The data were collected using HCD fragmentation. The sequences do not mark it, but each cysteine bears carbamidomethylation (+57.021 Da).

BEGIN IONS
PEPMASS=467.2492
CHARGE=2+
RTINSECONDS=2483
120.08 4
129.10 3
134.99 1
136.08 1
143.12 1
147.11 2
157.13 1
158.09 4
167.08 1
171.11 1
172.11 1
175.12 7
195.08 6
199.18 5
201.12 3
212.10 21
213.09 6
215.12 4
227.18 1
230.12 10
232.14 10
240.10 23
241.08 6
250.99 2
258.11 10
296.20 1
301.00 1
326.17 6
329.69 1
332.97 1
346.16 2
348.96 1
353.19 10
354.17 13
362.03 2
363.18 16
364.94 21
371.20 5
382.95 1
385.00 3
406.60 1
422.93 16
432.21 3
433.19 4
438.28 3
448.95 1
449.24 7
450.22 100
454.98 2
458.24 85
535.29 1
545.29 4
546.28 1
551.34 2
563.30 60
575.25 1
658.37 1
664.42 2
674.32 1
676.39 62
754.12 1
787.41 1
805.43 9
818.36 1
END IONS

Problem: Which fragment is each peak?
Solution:
- 175.12: y1 +R
- 232.14: y2 +G
- 363.18: y3 +M
- 450.22: y4 +S
- 563.30: y5 +L
- 676.39: y6 +L
- 805.43: y7 +E
- 258.11: b2 +QE
- 371.20: b3 +L
- 158.09: y1-NH3
- 215.12: y2-NH3
- 346.16: y3-NH3
- 432.21: y4-H2O
- 433.19: y4-NH3
- 545.29: y5-H2O
- 546.28: y5-NH3
- 658.37: y6-H2O
- 329.69: y6-H2O++
- 787.41: y7-H2O
- 240.10: b2-H2O
- 241.08: b2-NH3
- 353.19: b3-H2O
- 354.17: b3-NH3
- 230.12: a2
- 458.24: parent-H2O++
- 199.18: int LL-CO
- 201.12: int LS
- 227.18: int LL

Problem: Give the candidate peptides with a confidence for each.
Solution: QELLSMGR
Chance of being right: 0.99

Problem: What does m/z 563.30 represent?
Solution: The ion at m/z 563.30 is y5, corresponding to the last 5 residues (LSMGR), charge 1+.

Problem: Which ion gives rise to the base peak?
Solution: m/z 450.22, ion y4, the last 4 residues (SMGR), charge 1+.

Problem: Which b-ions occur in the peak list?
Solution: b2 and b3.